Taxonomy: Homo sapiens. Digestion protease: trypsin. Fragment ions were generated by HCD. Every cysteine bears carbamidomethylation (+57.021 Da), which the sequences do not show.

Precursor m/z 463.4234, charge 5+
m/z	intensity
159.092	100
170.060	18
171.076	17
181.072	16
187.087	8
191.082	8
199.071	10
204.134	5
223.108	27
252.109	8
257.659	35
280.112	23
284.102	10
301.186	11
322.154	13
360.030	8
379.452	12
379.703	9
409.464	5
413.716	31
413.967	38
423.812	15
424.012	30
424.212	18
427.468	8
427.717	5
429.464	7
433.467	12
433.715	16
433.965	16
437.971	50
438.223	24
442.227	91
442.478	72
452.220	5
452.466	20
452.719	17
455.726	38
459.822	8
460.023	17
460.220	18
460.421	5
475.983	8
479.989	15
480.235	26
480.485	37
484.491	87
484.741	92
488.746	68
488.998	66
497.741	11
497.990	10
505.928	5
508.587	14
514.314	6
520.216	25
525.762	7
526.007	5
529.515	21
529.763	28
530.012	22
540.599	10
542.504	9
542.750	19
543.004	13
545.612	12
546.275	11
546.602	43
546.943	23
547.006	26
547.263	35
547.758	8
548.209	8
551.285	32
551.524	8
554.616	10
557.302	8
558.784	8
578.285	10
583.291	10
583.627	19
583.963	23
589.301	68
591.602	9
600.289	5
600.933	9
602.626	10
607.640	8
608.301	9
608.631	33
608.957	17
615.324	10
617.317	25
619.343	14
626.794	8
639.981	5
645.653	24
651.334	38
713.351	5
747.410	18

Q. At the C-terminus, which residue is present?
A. Lysine (K)

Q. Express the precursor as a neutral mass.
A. The calculation (m/z − 1.00728) × 5 returns 2312.081 Da.

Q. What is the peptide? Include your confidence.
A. [Gln->pyro-Glu]-QSYWNHRELMRGEEGRPGK, very high

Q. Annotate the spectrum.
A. 159.092 is immonium W | 484.741 is y9-NH3(2+) | 589.301 is y15(3+) | 651.334 is y16(3+) | 257.659 is y5(2+) | 551.285 is y14(3+) | 424.012 is y17(5+) isotope | 520.216 is a4 | 460.220 is precursor-NH3(5+) isotope | 424.212 is y17(5+) 2nd isotope | 171.076 is a2 | 460.023 is precursor-NH3(5+) | 423.812 is y17(5+) | 301.186 is y3 | 199.071 is b2 | 615.324 is y11(2+) | 558.784 is y10(2+) | 459.822 is precursor-H2O(5+) | 548.209 is b4 | 514.314 is y5 | 204.134 is y2 | 460.421 is precursor-NH3(5+) 2nd isotope